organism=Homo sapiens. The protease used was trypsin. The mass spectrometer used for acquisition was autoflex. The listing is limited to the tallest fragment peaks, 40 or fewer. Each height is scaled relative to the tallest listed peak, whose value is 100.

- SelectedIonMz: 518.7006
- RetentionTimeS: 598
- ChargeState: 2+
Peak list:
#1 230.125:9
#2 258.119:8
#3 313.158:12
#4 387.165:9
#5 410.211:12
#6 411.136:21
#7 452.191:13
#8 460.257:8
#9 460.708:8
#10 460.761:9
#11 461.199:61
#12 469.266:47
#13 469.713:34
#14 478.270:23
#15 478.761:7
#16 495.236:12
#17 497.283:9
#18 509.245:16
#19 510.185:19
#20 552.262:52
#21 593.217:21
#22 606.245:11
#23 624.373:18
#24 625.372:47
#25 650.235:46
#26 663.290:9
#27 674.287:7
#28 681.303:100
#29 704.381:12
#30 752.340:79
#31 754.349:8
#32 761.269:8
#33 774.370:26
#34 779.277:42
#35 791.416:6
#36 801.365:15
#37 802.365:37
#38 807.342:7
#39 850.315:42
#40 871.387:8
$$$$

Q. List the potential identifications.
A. WAEGGGHS(ph)R (confidence 0.99)

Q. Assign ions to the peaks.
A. 230.125 = a2; 258.119 = b2; 387.165 = b3; 469.713 = precursor-98^2; 495.236 = y5-98; 510.185 = precursor-17^2; 552.262 = y6-98; 593.217 = y5; 650.235 = y6; 681.303 = y7-98; 752.340 = y8-98; 761.269 = y7-18; 779.277 = y7; 850.315 = y8

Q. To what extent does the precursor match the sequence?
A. The error is -5.5 ppm, given a calculated m/z of 518.7035.